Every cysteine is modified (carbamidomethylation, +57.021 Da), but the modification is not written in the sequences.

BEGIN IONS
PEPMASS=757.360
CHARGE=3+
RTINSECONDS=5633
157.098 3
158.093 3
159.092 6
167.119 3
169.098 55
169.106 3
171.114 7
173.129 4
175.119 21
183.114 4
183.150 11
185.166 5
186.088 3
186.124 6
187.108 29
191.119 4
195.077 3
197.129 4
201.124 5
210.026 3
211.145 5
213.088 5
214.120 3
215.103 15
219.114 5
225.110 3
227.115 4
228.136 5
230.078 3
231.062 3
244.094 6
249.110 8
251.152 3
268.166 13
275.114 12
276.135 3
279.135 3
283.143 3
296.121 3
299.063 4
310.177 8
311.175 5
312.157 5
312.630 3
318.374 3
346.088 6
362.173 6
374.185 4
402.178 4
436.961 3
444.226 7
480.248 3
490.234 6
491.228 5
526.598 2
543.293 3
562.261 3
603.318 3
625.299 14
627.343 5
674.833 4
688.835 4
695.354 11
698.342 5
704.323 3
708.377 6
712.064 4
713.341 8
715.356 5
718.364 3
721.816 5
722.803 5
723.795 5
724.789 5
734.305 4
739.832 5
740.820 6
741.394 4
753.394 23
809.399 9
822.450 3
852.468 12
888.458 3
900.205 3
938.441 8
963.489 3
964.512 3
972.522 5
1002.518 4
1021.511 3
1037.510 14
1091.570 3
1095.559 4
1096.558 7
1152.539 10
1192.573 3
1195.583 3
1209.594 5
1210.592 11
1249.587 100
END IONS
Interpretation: DVFAGIDDDINDQVE[-18.0106]FGKYK
Chance of being right: 0.30
Ions assigned: a2 (187.108), b2 (215.103), y2 (310.177), b3 (362.173), b5 (490.234), b6 (603.318), y6 (753.394), y7 (852.468), y8-NH3 (963.489), y9 (1095.559), y10-NH3 (1192.573), y10 (1209.594)

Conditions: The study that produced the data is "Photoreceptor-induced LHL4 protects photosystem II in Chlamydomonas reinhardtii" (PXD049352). This sample is of Chlamydomonas reinhardtii origin. The protease here was trypsin. MS instrument: Orbitrap Exploris 480.